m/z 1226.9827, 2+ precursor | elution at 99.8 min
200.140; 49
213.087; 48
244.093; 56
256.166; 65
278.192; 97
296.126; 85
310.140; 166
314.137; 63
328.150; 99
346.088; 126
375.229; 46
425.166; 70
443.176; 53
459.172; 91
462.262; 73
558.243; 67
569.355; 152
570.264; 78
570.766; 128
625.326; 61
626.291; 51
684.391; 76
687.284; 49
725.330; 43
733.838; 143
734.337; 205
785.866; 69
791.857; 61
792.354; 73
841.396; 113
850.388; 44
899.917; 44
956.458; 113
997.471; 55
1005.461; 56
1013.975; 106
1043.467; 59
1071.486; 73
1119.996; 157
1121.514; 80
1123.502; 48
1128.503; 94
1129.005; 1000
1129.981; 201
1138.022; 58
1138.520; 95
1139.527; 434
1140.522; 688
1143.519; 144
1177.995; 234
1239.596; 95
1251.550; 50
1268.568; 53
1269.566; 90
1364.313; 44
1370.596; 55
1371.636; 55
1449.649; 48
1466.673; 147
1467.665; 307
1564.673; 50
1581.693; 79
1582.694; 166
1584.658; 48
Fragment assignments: 278.192 y2; 346.088 b3; 459.172 b4; 558.243 b5; 569.355 y4; 687.284 b6; 997.471 y8-H3PO4; 1177.995 precursor-H3PO4++; 1239.596 y10-H3PO4
Proposed peptide: DDDLVEFS(ph)DLES(ph)EDDER(+6)PR(+6) (good, 90%)
Chemical formula: C81[13C]12H143N25O48P2 | Share of listed intensity explained: 13% | Bond coverage: 6 of 18 | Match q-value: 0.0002 | Source protein: Chromodomain-helicase-DNA-binding protein 8 (CHD8, Q9HCK8) | Protein positions: 1413-1431 | Order taken from the database: F7-D15, E16-R17, P18-R19

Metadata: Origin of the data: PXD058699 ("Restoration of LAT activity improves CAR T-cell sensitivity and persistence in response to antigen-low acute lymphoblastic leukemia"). The sample was obtained from Homo sapiens. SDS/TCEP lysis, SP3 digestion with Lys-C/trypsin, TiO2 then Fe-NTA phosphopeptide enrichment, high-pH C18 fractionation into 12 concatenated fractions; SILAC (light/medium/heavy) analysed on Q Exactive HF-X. Conditions of this sample: strain: Jurkat (CD22BBz CAR clone) co-incubated with NALM6; material: cells; time: 15 min co-incubation; extract: phosphopeptides (TiO2 and Fe-NTA enrichment); fraction: high pH fraction 6. Protein cleavage by trypsin. Peptides were fragmented with HCD and the spectra were recorded on Q Exactive HF-X.